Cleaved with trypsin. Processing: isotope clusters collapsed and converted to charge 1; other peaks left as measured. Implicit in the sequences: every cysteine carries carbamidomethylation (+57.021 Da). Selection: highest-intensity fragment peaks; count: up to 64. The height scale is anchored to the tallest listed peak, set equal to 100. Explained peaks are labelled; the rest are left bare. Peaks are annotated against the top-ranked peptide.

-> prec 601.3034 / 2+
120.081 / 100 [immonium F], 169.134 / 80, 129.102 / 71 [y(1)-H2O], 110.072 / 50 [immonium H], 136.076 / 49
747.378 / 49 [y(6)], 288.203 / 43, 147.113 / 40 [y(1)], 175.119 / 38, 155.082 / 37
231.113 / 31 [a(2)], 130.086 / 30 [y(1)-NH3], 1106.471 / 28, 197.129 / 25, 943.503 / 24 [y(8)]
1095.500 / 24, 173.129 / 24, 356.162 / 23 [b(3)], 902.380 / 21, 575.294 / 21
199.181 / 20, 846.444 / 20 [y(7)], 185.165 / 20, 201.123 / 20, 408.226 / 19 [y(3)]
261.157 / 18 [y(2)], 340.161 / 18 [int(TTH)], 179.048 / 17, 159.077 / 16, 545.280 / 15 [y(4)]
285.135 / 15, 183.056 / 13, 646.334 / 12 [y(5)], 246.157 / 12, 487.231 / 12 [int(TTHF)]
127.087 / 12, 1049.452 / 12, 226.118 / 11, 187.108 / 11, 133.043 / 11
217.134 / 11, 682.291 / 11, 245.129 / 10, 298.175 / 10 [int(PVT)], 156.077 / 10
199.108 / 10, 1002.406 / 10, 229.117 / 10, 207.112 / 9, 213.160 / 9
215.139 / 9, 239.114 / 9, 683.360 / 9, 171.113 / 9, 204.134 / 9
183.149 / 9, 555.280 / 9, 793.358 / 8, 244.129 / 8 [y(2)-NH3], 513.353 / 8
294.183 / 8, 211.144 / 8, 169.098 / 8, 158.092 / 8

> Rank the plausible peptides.
[-17.0265]-QFPVTTHFNK
Confidence: 99%
Also possible: none in contention

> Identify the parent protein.
RNA helicase (LOC118275053, A0A9R0DTR4, Spodoptera frugiperda), residues 465 to 474; number of other genes with the same peptide: 1.

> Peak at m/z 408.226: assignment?
What appears at m/z 408.226 is y(3), namely the last 3 residues (FNK), charge 1+.

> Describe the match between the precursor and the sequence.
The deviation from the calculated m/z of 601.3037 is -0.4 ppm.

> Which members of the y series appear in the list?
y1, y2, y3, y4, y5, y6, y7 and y8.